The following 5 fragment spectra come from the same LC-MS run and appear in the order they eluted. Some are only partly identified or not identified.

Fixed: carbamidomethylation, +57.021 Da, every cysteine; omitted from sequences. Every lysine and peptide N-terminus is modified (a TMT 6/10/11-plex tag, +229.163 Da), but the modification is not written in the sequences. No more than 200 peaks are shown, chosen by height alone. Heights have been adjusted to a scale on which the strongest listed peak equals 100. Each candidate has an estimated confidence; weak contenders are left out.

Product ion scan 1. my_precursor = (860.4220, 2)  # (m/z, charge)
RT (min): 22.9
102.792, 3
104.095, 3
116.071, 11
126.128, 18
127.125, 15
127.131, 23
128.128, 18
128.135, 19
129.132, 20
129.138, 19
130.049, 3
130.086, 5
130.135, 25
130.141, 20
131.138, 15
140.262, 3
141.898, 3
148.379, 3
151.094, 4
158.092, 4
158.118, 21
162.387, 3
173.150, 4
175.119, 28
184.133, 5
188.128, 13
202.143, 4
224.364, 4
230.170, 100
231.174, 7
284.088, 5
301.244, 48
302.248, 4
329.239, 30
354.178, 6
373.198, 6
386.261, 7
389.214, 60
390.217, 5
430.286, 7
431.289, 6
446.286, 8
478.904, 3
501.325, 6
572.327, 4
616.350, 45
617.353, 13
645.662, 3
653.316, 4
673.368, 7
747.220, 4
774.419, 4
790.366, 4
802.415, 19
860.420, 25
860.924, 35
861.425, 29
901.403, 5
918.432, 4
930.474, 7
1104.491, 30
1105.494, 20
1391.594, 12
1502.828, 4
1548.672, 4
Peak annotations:
175.119 → y1 +R
389.214 → y3 +AE[Methyl]
790.366 → y7
918.432 → y8 +Q
1104.491 → y10 +GE
1391.594 → y13 +TAD
329.239 → b1 +V
430.286 → b2 +T
501.325 → b3 +A
616.350 → b4 +D
673.368 → b5 +G
802.415 → b6 +E
930.474 → b7 +Q
158.092 → y1-NH3
901.403 → y8-NH3
301.244 → a1
774.419 → a6
860.420 → parent^2
230.170 → cleaved tag
126.128 → tag reporter
127.125 → tag reporter
127.131 → tag reporter
128.128 → tag reporter
128.135 → tag reporter
129.132 → tag reporter
129.138 → tag reporter
130.135 → tag reporter
130.141 → tag reporter
131.138 → tag reporter
231.174 → cleaved tag+i
302.248 → a1+i
390.217 → y3+i
617.353 → b4+i
860.924 → parent^2+i
861.425 → parent^2+2i
1105.494 → y10+i
Putative IDs:
#1 VTADGEQTGQDAE[Methyl]R - fairly confident
Precursor error: +1.2 ppm

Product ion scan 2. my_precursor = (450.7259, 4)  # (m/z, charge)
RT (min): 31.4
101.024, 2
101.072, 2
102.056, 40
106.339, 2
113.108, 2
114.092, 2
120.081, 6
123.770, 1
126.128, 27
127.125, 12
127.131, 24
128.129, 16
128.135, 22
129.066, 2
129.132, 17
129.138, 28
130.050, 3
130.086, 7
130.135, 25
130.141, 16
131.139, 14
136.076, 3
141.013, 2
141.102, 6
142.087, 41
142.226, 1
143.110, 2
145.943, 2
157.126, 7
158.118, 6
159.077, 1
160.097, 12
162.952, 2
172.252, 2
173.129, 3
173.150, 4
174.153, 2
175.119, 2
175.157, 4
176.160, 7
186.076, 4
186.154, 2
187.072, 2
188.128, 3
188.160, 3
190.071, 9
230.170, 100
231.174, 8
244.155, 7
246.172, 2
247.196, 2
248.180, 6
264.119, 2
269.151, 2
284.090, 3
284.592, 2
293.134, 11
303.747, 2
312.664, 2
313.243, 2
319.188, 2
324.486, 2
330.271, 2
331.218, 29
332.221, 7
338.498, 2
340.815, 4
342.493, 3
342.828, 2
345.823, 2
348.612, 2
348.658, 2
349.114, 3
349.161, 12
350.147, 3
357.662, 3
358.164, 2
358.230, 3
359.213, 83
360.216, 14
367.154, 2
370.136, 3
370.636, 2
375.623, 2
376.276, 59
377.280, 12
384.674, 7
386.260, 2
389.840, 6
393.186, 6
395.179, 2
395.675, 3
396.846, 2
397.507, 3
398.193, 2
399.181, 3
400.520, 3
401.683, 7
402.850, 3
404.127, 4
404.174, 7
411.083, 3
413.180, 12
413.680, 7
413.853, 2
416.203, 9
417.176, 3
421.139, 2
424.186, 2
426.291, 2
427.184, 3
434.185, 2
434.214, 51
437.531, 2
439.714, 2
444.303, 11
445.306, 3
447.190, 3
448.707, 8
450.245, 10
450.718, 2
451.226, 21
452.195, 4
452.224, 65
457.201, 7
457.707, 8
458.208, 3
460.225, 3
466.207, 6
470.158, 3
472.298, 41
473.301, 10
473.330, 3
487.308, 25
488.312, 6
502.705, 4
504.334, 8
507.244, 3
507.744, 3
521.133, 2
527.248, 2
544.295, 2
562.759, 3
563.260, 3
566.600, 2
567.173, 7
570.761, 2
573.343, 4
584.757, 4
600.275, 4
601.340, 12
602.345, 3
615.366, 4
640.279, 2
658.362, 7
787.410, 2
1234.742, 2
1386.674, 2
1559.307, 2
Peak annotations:
376.276 → y1 +K
504.334 → y2 +Q
507.244 → y6^2
600.275 → y8^2 +GE
359.213 → b1 +E
472.298 → b2 +L
601.340 → b3 +E
658.362 → b4 +G
787.410 → b5 +E
487.308 → y2-NH3
244.155 → y2-NH3^2
448.707 → y5-H2O^2
562.759 → y7-H2O^2
563.260 → y7-NH3^2
331.218 → a1
444.303 → a2
573.343 → a3
358.164 → int. EVE
101.072 → immonium Q
102.056 → immonium E
230.170 → cleaved tag
126.128 → tag reporter
127.125 → tag reporter
127.131 → tag reporter
128.129 → tag reporter
128.135 → tag reporter
129.132 → tag reporter
129.138 → tag reporter
130.135 → tag reporter
130.141 → tag reporter
131.139 → tag reporter
231.174 → cleaved tag+i
332.221 → a1+i
360.216 → b1+i
377.280 → y1+i
445.306 → a2+i
473.301 → b2+i
488.312 → y2-NH3+i
507.744 → y6^2+i
602.345 → b3+i
Putative IDs:
#1 ELEGEVENEQK plus a potassium ion in place of a proton (+37.956 Da), site not determined - fairly confident

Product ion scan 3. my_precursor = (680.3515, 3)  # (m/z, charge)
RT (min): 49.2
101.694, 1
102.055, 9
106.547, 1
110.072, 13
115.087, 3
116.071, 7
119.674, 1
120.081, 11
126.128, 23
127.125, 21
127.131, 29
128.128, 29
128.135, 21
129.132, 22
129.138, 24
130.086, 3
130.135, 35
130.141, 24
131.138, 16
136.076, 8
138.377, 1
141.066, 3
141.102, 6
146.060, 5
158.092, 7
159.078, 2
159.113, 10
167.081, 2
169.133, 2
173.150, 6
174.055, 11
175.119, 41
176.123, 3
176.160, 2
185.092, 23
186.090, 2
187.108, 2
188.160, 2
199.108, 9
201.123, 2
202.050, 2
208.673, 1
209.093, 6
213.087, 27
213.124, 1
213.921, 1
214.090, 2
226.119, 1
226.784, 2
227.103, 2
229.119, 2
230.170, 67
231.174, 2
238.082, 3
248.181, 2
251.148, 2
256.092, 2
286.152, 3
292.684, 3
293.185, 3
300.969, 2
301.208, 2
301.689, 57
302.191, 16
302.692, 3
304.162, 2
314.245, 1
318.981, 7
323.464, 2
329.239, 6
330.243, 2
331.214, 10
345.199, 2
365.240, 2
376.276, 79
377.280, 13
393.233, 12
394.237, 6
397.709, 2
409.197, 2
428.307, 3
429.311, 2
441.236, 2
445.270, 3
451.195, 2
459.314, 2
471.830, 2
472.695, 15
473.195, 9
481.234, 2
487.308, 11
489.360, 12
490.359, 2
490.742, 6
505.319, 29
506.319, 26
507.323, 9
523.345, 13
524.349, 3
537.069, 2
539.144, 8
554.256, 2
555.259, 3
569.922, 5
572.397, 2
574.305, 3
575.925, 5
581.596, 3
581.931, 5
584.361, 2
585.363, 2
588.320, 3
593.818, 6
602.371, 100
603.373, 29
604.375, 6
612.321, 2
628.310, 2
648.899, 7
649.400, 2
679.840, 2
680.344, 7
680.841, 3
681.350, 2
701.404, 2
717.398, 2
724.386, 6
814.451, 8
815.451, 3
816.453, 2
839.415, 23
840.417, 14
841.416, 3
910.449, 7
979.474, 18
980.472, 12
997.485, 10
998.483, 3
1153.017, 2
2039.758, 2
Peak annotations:
376.276 → y1 +K
505.319 → y2 +E
602.371 → y3 +P
301.689 → y3^2
717.398 → y4 +D
814.451 → y5 +P
393.233 → b1 +Y
724.386 → b3 +LW[Dioxidation]
839.415 → b4 +D
910.449 → b5 +A
997.485 → b6 +S
487.308 → y2-H2O
584.361 → y3-H2O
292.684 → y3-H2O^2
979.474 → b6-H2O
365.240 → a1
141.066 → int. AS-H2O
159.078 → int. AS
159.113 → int. SV-CO
185.092 → int. PD-CO
187.108 → int. SV
199.108 → int. EP-CO
201.123 → int. VE-CO
209.093 → int. EP-H2O
213.087 → int. PD
227.103 → int. EP
229.119 → int. VE
102.055 → immonium E
136.076 → immonium Y
230.170 → cleaved tag
126.128 → tag reporter
127.125 → tag reporter
127.131 → tag reporter
128.128 → tag reporter
128.135 → tag reporter
129.132 → tag reporter
129.138 → tag reporter
130.135 → tag reporter
130.141 → tag reporter
131.138 → tag reporter
214.090 → int. PD+i
231.174 → cleaved tag+i
302.191 → y3^2+i
302.692 → y3^2+2i
377.280 → y1+i
394.237 → b1+i
603.373 → y3+i
604.375 → y3+2i
815.451 → y5+i
816.453 → y5+2i
840.417 → b4+i
841.416 → b4+2i
980.472 → b6-H2O+i
998.483 → b6+i
Putative IDs:
#1 YLW[Dioxidation]DASVEPDPEK - fairly confident
Precursor error: +1.3 ppm

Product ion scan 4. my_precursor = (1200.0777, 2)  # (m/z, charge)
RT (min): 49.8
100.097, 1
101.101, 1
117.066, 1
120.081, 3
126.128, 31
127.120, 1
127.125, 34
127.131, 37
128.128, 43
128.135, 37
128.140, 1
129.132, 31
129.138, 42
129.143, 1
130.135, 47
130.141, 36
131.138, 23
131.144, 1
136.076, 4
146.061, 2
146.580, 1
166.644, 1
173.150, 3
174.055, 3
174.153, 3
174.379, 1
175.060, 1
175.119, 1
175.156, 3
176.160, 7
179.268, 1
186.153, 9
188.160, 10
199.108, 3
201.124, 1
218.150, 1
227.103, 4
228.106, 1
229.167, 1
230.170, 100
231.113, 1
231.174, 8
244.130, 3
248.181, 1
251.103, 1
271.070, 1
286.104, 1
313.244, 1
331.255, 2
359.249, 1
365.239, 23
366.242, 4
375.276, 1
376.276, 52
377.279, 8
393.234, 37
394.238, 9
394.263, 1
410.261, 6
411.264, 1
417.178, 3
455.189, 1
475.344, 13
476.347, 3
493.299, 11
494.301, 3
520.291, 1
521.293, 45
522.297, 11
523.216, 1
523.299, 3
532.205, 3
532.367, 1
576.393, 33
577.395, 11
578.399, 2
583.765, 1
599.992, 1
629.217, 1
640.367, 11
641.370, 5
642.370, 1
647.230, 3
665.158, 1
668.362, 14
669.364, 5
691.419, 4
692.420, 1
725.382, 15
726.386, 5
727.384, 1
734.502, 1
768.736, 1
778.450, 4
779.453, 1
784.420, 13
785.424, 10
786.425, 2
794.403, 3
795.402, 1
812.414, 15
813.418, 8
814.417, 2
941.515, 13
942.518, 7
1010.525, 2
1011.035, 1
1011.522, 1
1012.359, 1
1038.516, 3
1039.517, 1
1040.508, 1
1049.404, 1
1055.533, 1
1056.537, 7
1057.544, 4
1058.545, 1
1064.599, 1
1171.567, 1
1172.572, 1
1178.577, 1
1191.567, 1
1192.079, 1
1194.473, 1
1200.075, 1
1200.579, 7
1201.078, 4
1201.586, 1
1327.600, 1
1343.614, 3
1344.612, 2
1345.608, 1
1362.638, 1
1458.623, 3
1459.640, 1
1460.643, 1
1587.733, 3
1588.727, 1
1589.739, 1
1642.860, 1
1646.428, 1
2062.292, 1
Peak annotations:
376.276 → y1 +K
475.344 → y2 +V
576.393 → y3 +T
691.419 → y4 +D
778.450 → y5 +S
941.515 → y6 +Y
1056.537 → y7 +D
1171.567 → y8 +D
1587.733 → y11 +PEW[Trp->Kynurenin]
393.234 → b1 +Y
521.293 → b2 +Q
668.362 → b3 +F
725.382 → b4 +G
812.414 → b5 +S
1038.516 → b7 +PE
1343.614 → b9 +W[Trp->Kynurenin]D
359.249 → y1-NH3
794.403 → b5-H2O
365.239 → a1
493.299 → a2
640.367 → a3
784.420 → a5
1191.567 → parent-NH3^2
1200.075 → parent^2
199.108 → int. PE-CO
201.124 → int. TV
227.103 → int. PE
251.103 → int. YS
417.178 → int. PEW[Trp->Kynurenin]
532.205 → int. PEW[Trp->Kynurenin]D
647.230 → int. PEW[Trp->Kynurenin]DD
120.081 → immonium F
136.076 → immonium Y
230.170 → cleaved tag
126.128 → tag reporter
127.120 → tag reporter
127.125 → tag reporter
127.131 → tag reporter
128.128 → tag reporter
128.135 → tag reporter
128.140 → tag reporter
129.132 → tag reporter
129.138 → tag reporter
129.143 → tag reporter
130.135 → tag reporter
130.141 → tag reporter
131.138 → tag reporter
131.144 → tag reporter
228.106 → int. PE+i
231.174 → cleaved tag+i
366.242 → a1+i
377.279 → y1+i
394.238 → b1+i
476.347 → y2+i
494.301 → a2+i
522.297 → b2+i
523.299 → b2+2i
577.395 → y3+i
578.399 → y3+2i
641.370 → a3+i
642.370 → a3+2i
669.364 → b3+i
692.420 → y4+i
726.386 → b4+i
727.384 → b4+2i
779.453 → y5+i
785.424 → a5+i
786.425 → a5+2i
795.402 → b5-H2O+i
813.418 → b5+i
814.417 → b5+2i
942.518 → y6+i
1039.517 → b7+i
1057.544 → y7+i
1058.545 → y7+2i
1172.572 → y8+i
1344.612 → b9+i
1345.608 → b9+2i
1588.727 → y11+i
1589.739 → y11+2i
Putative IDs:
#1 YQFGSPEW[Trp->Kynurenin]DDYSDTVK - fairly confident
Precursor error: +1.6 ppm

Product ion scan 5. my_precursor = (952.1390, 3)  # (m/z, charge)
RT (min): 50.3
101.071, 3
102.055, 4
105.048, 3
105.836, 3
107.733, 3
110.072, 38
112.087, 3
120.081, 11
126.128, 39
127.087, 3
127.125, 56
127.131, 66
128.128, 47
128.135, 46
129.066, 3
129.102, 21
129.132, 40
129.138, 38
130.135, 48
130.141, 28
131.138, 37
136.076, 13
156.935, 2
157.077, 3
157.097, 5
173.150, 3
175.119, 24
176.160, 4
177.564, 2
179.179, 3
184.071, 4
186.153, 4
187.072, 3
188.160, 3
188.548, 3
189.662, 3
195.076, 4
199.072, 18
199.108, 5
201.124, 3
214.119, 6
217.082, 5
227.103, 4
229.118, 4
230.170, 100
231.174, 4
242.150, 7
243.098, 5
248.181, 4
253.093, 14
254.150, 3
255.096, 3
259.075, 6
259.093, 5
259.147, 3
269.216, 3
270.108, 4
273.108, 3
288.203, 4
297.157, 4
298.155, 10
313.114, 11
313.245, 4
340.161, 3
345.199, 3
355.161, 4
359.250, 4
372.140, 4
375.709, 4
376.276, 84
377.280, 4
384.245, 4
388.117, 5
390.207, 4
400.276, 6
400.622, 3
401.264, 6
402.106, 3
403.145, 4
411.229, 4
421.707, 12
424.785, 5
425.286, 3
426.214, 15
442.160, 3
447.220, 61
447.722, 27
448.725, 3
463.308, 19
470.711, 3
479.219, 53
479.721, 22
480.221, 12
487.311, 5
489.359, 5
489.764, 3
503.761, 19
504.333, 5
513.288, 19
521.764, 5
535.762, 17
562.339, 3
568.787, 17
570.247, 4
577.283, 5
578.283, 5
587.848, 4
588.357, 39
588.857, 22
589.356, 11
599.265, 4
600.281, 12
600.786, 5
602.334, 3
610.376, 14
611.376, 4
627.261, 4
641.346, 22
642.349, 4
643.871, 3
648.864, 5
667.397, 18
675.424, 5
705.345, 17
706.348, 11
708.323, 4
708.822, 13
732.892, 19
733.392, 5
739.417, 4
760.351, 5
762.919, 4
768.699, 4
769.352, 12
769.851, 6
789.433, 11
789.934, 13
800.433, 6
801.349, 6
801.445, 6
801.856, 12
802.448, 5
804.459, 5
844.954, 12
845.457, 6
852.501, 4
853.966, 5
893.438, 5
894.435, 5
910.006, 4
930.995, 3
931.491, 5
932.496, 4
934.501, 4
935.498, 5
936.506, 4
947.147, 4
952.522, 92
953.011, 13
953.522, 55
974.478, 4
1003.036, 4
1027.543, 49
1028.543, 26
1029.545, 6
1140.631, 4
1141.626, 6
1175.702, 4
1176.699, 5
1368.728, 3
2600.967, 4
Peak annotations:
175.119 → y1 +R
288.203 → y2 +I
801.445 → y6
1027.543 → y8 +PE
1140.631 → y9 +L
1368.728 → y11 +DL
577.283 → b3 +M[Oxidation]AE
705.345 → b4 +Q
421.707 → b5^2 +H
479.219 → b6^2 +D
535.762 → b7^2 +L
600.281 → b8^2 +E
708.323 → b10^2 +TD
801.349 → b12^2 +AD
384.245 → b2-CH4SO
513.288 → b3-CH4SO
641.346 → b4-CH4SO
893.438 → b6-CH4SO
470.711 → b6-NH3^2
355.161 → int. PEQ
403.145 → int. TDAD
627.261 → int. PEQE[Methyl]E
101.071 → immonium Q
102.055 → immonium E
110.072 → immonium H
112.087 → immonium R-NH3
230.170 → cleaved tag
126.128 → tag reporter
127.125 → tag reporter
127.131 → tag reporter
128.128 → tag reporter
128.135 → tag reporter
129.132 → tag reporter
129.138 → tag reporter
130.135 → tag reporter
130.141 → tag reporter
131.138 → tag reporter
231.174 → cleaved tag+i
479.721 → b6^2+i
480.221 → b6^2+2i
600.786 → b8^2+i
642.349 → b4-CH4SO+i
706.348 → b4+i
801.856 → b12^2+i
802.448 → y6+i
894.435 → b6-CH4SO+i
1028.543 → y8+i
1029.545 → y8+2i
Putative IDs:
#1 M[Oxidation]AEQHDLETDADLLPEQE[Methyl]EIIR - tentative
#2 M[Oxidation]AEQHDLETDADLLPEQEE[Methyl]IIR - tentative
Too few site-determining ions to place the modification firmly.

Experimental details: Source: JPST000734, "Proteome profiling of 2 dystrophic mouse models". The sample was prepared from Mus musculus. Muscle cryosections lysed in SDS, filter-aided digestion with trypsin, TMT10plex labelling, IPG-IEF pH 3.7-4.9 peptide fractionation; nanoLC C18 with DMSO/formic acid gradient, Q Exactive data-dependent top-5 HCD. Recorded for this sample: strain: C57BL/6 background; material: tibialis anterior muscle; health: mixed: healthy and Duchenne muscular dystrophy models; time: 80 weeks of age; multiplexed genotypes: wild type, mdx, mdx52 (3 mice each); fraction: IEF fraction 12. The digest was prepared with trypsin. Recorded with HCD fragmentation (instrument: Q Exactive).